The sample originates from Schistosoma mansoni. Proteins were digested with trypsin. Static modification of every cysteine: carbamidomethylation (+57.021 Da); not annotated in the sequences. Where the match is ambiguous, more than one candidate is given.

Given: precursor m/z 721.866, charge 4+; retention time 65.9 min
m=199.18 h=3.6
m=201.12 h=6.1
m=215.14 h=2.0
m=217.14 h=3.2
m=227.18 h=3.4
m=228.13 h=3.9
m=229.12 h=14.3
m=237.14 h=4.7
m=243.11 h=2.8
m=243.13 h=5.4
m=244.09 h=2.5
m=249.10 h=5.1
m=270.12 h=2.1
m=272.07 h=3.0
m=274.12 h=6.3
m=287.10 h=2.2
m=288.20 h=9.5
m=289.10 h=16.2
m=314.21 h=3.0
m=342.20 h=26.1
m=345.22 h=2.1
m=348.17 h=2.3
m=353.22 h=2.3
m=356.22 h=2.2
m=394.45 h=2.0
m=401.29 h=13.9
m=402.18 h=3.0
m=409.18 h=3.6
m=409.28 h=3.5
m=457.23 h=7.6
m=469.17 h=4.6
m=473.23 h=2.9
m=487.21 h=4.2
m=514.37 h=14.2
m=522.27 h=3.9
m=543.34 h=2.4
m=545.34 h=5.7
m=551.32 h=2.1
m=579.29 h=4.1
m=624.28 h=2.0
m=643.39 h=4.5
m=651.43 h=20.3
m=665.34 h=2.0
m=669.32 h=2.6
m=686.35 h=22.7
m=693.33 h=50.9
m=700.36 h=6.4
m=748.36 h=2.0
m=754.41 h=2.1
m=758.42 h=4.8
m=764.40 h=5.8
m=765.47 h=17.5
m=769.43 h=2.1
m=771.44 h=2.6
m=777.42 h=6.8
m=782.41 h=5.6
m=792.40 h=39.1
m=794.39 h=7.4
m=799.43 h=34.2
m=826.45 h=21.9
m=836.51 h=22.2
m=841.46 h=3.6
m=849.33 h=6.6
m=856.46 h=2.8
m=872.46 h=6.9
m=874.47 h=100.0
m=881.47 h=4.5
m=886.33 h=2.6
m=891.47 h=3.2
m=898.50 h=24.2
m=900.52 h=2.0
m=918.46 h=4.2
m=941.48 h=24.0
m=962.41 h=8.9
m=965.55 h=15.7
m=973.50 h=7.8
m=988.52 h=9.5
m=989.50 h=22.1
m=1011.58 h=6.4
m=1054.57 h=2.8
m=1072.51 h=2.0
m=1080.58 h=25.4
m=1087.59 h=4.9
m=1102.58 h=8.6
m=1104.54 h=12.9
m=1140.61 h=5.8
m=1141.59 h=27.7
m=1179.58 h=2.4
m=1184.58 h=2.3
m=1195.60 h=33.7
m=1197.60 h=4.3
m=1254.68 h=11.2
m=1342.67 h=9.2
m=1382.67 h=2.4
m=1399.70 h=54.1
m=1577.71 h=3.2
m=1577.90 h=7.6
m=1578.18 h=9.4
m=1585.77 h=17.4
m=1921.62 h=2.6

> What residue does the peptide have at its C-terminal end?
R, arginine.

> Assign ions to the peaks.
y(2)+ +LR: 288.20
y(3)+ +L: 401.29
y(4)+ +L: 514.37
y(5)+ +H: 651.43
y(6)+ +N: 765.47
y(7)+ +A: 836.51
y(8)+ +E: 965.55
y(9)+ +D: 1080.58
y(10)+ +D: 1195.60
y(11)+ +F: 1342.67
y(12)+ +G: 1399.70
y(13)+ +W: 1585.77
b(7)+: 686.35
b(8)+ +L: 799.43
b(9)+ +V: 898.50
b(10)+ +I: 1011.58
y(12)-NH3+: 1382.67
b(7)-NH3+: 669.32
b(8)-NH3+: 782.41
b(9)-NH3+: 881.47
a(8)+: 771.44
internal GAN: 243.11
internal ICQ: 402.18

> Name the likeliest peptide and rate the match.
{"VKDTGANLVICQWGFDDEANHLLLR": 0.99}

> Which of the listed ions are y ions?
y2, y3, y4, y5, y6, y7, y8, y9, y10, y11, y12 and y13.

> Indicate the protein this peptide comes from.
T-complex protein 1 subunit epsilon (G4VF75), residues 297 to 321.

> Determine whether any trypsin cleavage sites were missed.
The peptide has 1, after K2.

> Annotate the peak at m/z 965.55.
The ion at m/z 965.55 is y(8)+, corresponding to the last 8 residues (EANHLLLR), charge 1+.